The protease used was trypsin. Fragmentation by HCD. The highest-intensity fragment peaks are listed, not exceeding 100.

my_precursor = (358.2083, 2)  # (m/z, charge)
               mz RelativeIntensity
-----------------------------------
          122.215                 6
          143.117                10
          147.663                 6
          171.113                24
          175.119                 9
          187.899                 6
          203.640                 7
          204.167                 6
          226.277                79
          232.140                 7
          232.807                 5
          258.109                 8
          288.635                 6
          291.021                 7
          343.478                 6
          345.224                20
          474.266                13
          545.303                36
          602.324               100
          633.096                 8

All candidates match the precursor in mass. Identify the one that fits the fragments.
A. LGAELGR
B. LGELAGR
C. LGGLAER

LGAELGR, option A. b and y ions with a match: 7 for A, 5 for B and 4 for C.

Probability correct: 99%
Fragment assignments: a2 = 143.117; b2 = 171.113; y1 = 175.119; y2 = 232.140; int. GAE = 258.109; y3 = 345.224; y4 = 474.266; y5 = 545.303; y6 = 602.324